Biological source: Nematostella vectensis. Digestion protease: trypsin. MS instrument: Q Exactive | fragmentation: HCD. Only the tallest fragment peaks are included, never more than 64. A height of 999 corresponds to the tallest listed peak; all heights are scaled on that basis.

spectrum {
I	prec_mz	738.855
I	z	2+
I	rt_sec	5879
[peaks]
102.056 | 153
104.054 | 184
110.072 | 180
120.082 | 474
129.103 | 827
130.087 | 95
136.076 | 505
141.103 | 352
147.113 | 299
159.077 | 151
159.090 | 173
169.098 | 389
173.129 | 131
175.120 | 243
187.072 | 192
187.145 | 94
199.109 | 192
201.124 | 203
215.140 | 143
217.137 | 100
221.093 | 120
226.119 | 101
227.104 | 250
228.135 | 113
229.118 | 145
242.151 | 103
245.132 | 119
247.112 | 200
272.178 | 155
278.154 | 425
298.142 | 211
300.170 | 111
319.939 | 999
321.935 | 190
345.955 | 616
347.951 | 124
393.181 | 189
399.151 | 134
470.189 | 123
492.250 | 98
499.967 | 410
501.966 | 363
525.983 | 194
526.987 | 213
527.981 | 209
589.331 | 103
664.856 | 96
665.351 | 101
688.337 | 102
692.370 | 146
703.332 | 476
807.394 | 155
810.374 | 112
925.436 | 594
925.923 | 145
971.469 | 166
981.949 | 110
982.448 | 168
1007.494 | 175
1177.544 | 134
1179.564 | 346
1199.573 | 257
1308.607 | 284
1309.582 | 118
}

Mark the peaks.
102.056,imm(E)
104.054,imm(M)
129.103,y1-H2O
130.087,y1-NH3
141.103,a2
147.113,y1
169.098,b2
278.154,y2
298.142,b3
393.181,y3
399.151,internal-PEGD
470.189,b5
492.250,y4
692.370,y6
703.332,y13++
807.394,y7
1179.564,y11
1308.607,y12

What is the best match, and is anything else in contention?
APEGDSLDSLVDMK
Confidence: 0.99
Alternatives: none close

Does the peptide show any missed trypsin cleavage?
There are none.

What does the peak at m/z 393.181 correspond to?
The ion y3 gives the peak at m/z 393.181; it corresponds to the last 3 residues (DMK), charge 1+.

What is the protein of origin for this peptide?
Beta-chimaerin (NEMVEDRAFT_v1g101727, A7S254), residues 424 to 437.